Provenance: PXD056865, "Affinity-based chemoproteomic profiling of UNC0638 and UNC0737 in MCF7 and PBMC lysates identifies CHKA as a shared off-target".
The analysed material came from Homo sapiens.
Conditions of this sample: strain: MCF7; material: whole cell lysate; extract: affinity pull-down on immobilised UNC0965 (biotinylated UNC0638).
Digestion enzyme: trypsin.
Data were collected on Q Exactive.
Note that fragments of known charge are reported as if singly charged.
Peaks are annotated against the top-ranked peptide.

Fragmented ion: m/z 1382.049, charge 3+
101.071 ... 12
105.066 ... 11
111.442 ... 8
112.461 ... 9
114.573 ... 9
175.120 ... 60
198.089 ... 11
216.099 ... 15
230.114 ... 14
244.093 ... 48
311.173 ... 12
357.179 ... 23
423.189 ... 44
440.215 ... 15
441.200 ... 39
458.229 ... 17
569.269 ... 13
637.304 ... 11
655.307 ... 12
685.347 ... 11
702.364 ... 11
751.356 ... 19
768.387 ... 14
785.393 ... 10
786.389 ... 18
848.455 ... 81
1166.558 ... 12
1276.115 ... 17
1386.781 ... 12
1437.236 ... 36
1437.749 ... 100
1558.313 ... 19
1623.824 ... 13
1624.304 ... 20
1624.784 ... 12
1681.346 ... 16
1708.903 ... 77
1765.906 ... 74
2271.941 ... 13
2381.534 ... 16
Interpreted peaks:
a1	101.071
y1	175.120
a2	216.099
int(TQ)	230.114
b2	244.093
b3	357.179
b4-H2O	440.215
b4-NH3	441.200
b4	458.229
b6-H2O	655.307
b7-H2O	768.387
b7	786.389
y8	848.455
y26²⁺	1437.236
y26²⁺ M+1	1437.749
y16	1708.903
y17	1765.906
Candidate: QDLTQSLIMIQPILYSYSFHGPPEPVLLDSSSILADR (strong)
Calculated mass: 4143.1238 Da
Cleavages seen: 9 of 36
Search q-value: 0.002